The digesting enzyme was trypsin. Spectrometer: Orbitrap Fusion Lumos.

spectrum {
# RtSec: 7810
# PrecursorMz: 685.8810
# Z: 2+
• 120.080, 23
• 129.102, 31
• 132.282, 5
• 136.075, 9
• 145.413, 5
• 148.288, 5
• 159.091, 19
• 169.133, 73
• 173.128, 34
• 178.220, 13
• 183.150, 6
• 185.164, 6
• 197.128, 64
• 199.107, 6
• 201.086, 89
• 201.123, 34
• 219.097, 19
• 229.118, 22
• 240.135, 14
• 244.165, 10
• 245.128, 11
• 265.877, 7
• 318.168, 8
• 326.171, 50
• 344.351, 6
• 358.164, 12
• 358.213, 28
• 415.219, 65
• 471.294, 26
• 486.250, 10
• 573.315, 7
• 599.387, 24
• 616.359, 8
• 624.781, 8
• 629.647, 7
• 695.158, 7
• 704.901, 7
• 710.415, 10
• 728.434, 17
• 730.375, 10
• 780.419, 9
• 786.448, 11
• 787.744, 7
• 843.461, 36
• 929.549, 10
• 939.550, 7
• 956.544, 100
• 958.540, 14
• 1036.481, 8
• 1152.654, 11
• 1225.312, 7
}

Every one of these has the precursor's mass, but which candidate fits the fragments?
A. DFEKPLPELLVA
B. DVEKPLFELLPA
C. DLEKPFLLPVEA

C
Per candidate, the matched b and y ions number 1 for A, 1 for B and 10 for C.

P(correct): 99%
Labelled peaks:
120.080 Imm-F
169.133 PV-CO internal
197.128 PV internal
201.086 y2-H2O
201.123 a2
219.097 y2
229.118 b2
245.128 PF internal
318.168 y3
326.171 PVE internal
358.164 b3
358.213 PFL internal
415.219 y4
471.294 PFLL internal
486.250 b4
730.375 b6
843.461 b7
956.544 b8
1152.654 b10